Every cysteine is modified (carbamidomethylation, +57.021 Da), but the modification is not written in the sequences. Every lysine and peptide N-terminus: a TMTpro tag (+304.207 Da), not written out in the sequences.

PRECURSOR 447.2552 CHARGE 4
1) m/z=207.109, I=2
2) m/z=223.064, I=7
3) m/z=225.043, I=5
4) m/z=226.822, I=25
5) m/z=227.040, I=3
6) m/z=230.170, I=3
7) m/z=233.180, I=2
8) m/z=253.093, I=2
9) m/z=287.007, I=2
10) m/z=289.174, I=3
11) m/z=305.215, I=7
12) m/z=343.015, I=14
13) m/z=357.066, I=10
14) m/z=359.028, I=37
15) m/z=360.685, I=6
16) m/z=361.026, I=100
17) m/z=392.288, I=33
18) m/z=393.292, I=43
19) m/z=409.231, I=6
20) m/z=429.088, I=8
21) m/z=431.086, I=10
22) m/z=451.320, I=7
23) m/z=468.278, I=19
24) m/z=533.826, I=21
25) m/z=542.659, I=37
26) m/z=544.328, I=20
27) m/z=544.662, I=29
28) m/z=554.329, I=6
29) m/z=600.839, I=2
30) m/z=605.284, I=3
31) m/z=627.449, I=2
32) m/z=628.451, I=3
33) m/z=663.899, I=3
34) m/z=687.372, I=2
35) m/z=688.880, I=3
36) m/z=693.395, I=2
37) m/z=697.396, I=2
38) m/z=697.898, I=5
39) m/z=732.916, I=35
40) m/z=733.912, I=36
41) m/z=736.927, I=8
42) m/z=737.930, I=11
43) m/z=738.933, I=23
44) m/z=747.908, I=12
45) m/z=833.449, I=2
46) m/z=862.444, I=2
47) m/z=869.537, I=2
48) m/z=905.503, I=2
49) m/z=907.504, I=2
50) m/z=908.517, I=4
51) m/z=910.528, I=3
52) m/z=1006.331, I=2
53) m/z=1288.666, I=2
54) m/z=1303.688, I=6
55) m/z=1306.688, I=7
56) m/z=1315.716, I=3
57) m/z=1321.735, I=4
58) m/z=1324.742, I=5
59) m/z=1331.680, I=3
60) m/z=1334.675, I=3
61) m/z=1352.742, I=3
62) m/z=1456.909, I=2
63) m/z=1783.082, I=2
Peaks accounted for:
409.231 → y3 +PHR
533.826 → y6++ +PQK
468.278 → b1 +Y
360.685 → b3++ +HD
305.215 → tag ion
Match: YHDPQKPHR (probable)
Mass error: -0.8 ppm
Bond coverage: 3 of 8
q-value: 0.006
Neutral mass: 1784.992 Da
Stretches of unproven order: H2-D3, P4-K6, P7-R9

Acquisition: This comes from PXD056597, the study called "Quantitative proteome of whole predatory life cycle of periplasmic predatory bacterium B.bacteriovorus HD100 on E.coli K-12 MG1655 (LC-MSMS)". The sample under study is from Bdellovibrio bacteriovorus HD100. Conditions of this sample: strain: HD100 and K-12 MG1655; material: cell pellet; genotype: wild type; medium: Ca/HEPES buffer. Enzyme: trypsin. The instrument was Orbitrap Fusion Lumos.